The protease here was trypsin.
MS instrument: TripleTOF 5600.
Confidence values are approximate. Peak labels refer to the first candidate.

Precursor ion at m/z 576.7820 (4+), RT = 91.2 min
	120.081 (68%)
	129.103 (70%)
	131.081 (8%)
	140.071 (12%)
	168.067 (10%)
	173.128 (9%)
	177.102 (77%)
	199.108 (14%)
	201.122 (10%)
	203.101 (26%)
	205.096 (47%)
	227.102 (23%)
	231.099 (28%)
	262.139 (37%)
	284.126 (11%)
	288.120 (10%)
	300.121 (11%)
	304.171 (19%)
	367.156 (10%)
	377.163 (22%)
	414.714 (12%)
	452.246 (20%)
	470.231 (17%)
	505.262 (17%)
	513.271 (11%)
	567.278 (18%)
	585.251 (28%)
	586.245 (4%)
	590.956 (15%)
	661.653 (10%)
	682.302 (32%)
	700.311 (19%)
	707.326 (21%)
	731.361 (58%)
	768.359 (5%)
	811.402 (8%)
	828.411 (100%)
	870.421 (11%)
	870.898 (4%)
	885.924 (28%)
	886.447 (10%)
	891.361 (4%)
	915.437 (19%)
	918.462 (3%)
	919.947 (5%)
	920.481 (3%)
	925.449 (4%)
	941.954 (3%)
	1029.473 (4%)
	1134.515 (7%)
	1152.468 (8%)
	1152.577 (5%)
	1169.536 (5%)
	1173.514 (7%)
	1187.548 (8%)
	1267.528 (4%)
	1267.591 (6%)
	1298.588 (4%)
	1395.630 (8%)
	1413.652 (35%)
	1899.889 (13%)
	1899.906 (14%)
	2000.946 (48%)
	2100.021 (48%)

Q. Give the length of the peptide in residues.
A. Residue count: 22.

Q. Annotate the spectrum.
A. 262.139 y2 +DK, 377.163 y3 +D, 505.262 y4 +K, 731.361 y6 +PE, 828.411 y7 +P, 414.714 y7++, 915.437 y8 +S, 1029.473 y9 +N, 1187.548 y11 +GT, 1413.652 y13 +PE, 707.326 y13++, 885.924 y17++, 590.956 y17+++, 1899.889 y18 +E, 2000.946 y19 +T, 2100.021 y20 +V, 205.096 b2 +GF, 304.171 b3 +V, 129.103 y1-H2O, 1169.536 y11-H2O, 1298.588 y12-H2O, 1395.630 y13-H2O, 941.954 y18-NH3++, 177.102 a2, 173.128 internal VT-CO, 199.108 internal PE-CO, 201.122 internal VT, 203.101 internal TE-CO, 227.102 internal PE, 231.099 internal TE, 284.126 internal PEG, 288.120 internal ESA, 567.278 internal PPEKD, 585.251 internal PEKDD, 586.245 internal PEGTNS, 682.302 internal PPEKDD, 120.081 F immonium

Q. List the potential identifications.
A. GFVTESAAKPEGTNSPPEKDDK
P(correct): 0.99
Alternative assignments: none

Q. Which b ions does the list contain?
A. b2 and b3.

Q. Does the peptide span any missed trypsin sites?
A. The number of missed sites is 1: after K19.

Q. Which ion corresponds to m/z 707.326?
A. The signal at m/z 707.326 is annotated y13++: the last 13 residues (PEGTNSPPEKDDK), charge 2+.